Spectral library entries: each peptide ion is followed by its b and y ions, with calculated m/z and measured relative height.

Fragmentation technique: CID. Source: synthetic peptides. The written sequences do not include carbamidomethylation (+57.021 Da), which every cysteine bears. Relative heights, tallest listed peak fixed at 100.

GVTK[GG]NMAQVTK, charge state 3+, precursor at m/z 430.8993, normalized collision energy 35
791.4080;1 y7
677.3651;2 y6
572.7926;1 b10^2
567.8004;100 y9^2
546.3246;19 y5
522.2687;2 b9^2
517.2766;6 y8^2
500.2827;2 b4
475.2875;17 y4
472.7346;2 b8^2
408.7053;6 b7^2
396.2076;4 y7^2
373.1867;6 b6^2
347.2289;5 y3
339.1862;3 y6^2
273.6659;2 y5^2
258.1448;2 b3
248.1605;2 y2
238.1474;1 y4^2
157.0972;5 b2

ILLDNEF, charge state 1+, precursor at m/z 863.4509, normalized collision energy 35
750.3668;5 y6
698.3719;100 b6
637.2828;47 y5
569.3293;18 b5
524.1987;24 y4
455.2864;24 b4
409.1718;12 y3
340.2595;5 b3
295.1288;3 y2

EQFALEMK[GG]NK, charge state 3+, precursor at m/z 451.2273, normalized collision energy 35
763.3767;6 y5
718.3406;6 b6
634.3341;12 y4
611.8161;2 y9^2
603.2846;5 b9^2
589.2980;19 b5
547.7868;100 y8^2
546.2631;3 b8^2
503.2936;13 y3
476.2140;4 b4
474.2526;78 y7^2
438.7340;88 y6^2
405.1768;2 b3
382.1920;90 y5^2
317.6707;26 y4^2
261.1557;11 y2
258.1085;2 b2
252.1505;4 y3^2
147.1128;2 y1

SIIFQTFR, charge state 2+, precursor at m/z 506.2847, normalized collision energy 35
811.4461;100 y6
698.3621;66 y5
690.3821;6 b6
589.3344;5 b5
551.2936;23 y4
462.7687;7 y7^2
461.2758;24 b4
423.2350;14 y3
406.2267;58 y6^2
322.1874;12 y2
314.2074;27 b3
201.1234;44 b2
175.1190;2 y1

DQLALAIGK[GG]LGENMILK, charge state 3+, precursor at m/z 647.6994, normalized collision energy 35
1216.6719;2 y10
1024.5786;2 b9
917.5125;8 y8
913.5320;5 y16^2
897.9927;5 b16^2
849.5027;100 y15^2
841.4507;10 b15^2
804.4284;26 y7
792.9608;59 y14^2
784.9087;8 b14^2
782.4407;5 b8
757.4421;32 y13^2
747.4069;14 y6
725.4192;10 b7
719.3884;7 b13^2
700.9001;24 y12^2
665.3816;12 y11^2
662.3670;2 b12^2
618.3643;6 y5
612.3351;13 b6
608.8395;36 y10^2
597.8457;18 b11^2
580.3288;12 y9^2
569.3350;6 b10^2
541.2980;10 b5
512.7929;7 b9^2
504.3214;6 y4
459.2599;5 y8^2
428.2140;9 b4
402.7178;2 y7^2
374.2071;4 y6^2
373.2809;2 y3
357.1768;14 b3
260.1969;3 y2
244.0928;28 b2

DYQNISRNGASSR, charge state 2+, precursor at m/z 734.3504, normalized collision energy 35
1293.5818;2 b12
1119.5178;2 b10
877.4163;2 b7
676.8369;100 y12^2
634.2831;2 b5
595.3052;1 y11^2
591.2845;3 y6
531.2759;2 y10^2
521.1990;2 b4
477.2416;4 y5

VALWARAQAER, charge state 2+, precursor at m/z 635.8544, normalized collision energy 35
1096.5898;100 b10
987.5119;2 y8
967.5472;14 b9
896.5101;16 b8
801.4326;4 y7
768.4515;7 b7
730.3954;2 y6
697.4144;19 b6
586.3202;11 y10^2
574.2944;36 y5
550.8016;10 y9^2
548.7985;2 b10^2
541.3133;7 b5
503.2572;10 y4
494.2596;9 y8^2
484.2773;1 b9^2
470.2762;9 b4
401.2199;3 y7^2
375.1987;8 y3
304.1616;3 y2
284.1969;11 b3

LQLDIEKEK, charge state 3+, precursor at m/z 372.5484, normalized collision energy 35
761.4039;2 y6
646.3770;4 y5
533.2930;4 y4
501.7769;17 y8^2
485.2662;2 b8^2
470.2609;4 b4
437.7477;100 y7^2
404.2504;3 y3
381.2056;4 y6^2
355.2340;2 b3
323.6921;19 y5^2
242.1499;14 b2
147.1128;1 y1

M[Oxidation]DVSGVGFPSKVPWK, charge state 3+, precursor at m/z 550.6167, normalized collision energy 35
841.4930;23 y7
809.3498;5 b8
752.3687;15 b14^2
744.4403;5 y6
694.3903;35 y13^2
662.2814;11 b7
659.3290;7 b13^2
657.4083;5 y5
644.8561;53 y12^2
610.8026;2 b12^2
605.2599;3 b6
601.3400;14 y11^2
572.8293;6 y10^2
561.2684;5 b11^2
529.3133;100 y4
523.2951;27 y9^2
506.1915;5 b5
494.7844;8 y8^2
449.1701;4 b4
430.2449;8 y3
421.2502;48 y7^2
372.7238;2 y6^2
362.1380;19 b3
333.1921;1 y2
329.2078;1 y5^2
263.0696;9 b2
215.6261;1 y3^2

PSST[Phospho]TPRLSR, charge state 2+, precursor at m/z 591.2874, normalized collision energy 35
628.3889;8 y5
542.7610;100 y9^2
499.2450;4 y8^2
455.7289;5 y7^2

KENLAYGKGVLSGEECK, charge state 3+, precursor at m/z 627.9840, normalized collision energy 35
1060.5786;8 b10
978.4561;20 y9
961.5101;5 b9
921.4346;7 y8
904.4887;10 b8
877.4249;34 y16^2
868.4196;26 b16^2
822.3662;100 y7
812.9036;12 y15^2
788.4043;20 b15^2
776.3937;4 b7
723.8830;7 b14^2
719.3723;2 b6
709.2821;99 y6
699.3401;4 y13^2
663.8215;3 y12^2
659.3617;5 b13^2
622.2501;30 y5
587.3350;60 b11^2
582.2899;6 y11^2
565.2286;12 y4
556.3090;4 b5
553.7792;2 y10^2
530.7929;67 b10^2
489.7317;4 y9^2
485.2718;3 b4
481.2587;5 b9^2
461.2209;2 y8^2
452.7480;10 b8^2
436.1860;8 y3
411.6867;8 y7^2
388.7005;2 b7^2
372.1878;3 b3
360.1898;1 b6^2
355.1447;2 y6^2
311.6287;1 y5^2
307.1435;13 y2
283.1180;1 y4^2
258.1448;8 b2
243.1396;2 b4^2
186.5975;1 b3^2

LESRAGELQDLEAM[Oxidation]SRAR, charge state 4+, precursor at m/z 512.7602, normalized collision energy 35
856.4523;4 b8
781.8832;1 y14^2
743.3682;8 b7
717.8539;1 y12^2
671.3359;2 b12^2
653.3326;6 y11^2
645.6498;26 y17^3
636.3246;2 y5
614.3256;4 b6
606.8146;2 b11^2
602.6356;100 y16^3
596.7906;28 y10^2
573.6249;1 y15^3
557.3042;1 b5
550.2725;7 b10^2
532.7613;34 y9^2
497.9122;9 y13^3
492.7591;16 b9^2
489.2892;1 y4
486.2671;5 b4
478.9050;2 y12^3
475.2478;19 y8^2
435.8908;7 y11^3
428.7298;7 b8^2
418.7058;13 y7^2
398.1961;4 y10^3
372.1878;2 b7^2
355.5099;1 y9^3
354.1845;6 y6^2
243.6372;2 b4^2
243.1339;9 b2